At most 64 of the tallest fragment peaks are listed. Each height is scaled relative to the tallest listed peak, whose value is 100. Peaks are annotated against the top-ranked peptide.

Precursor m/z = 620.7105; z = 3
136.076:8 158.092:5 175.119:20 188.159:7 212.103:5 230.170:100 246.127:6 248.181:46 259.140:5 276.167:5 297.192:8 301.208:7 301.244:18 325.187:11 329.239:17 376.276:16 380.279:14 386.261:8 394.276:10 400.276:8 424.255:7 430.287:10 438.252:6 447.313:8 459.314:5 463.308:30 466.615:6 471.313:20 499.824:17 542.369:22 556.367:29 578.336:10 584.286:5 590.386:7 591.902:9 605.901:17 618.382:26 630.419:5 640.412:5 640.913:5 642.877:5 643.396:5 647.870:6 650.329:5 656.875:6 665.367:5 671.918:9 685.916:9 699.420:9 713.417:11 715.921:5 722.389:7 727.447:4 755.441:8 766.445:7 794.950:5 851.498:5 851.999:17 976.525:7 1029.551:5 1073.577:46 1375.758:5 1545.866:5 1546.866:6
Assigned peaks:
158.092 y1-NH3
175.119 y1
212.103 PGG internal
230.170 tag ion
259.140 y2-NH3
276.167 y2
301.244 a1
325.187 PGGL internal
329.239 b1
394.276 b3++
424.255 PGGLV internal
430.287 b2
471.313 b5++
499.824 b6++
556.367 b7++
584.286 PGGLVC(+57.02) internal
605.901 b8++
650.329 y5
685.916 b9++
715.921 y11++
766.445 y12++
976.525 y9
1073.577 y10
Ranked matches:
1. (+229.16)-VTK(+229.16)PGGLVC(+57.02)LTTR: near certain, 99%
Matched intensity: 49%
Backbone bonds with an ion: 11 of 12
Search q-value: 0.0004
From protein: RCG21708, isoform CRA_a (Mettl27, A6J0G7)
Residues: 157-169
Residues whose order the peaks leave open: L10-T11

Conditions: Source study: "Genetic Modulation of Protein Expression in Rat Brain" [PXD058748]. Sample organism: Rattus norvegicus. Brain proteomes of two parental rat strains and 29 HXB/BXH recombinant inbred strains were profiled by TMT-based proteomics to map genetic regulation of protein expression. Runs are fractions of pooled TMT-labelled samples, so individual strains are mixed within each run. Experimental condition: material: whole brain. Protease used: trypsin. Fragment spectra were generated by HCD and measured on Orbitrap Fusion.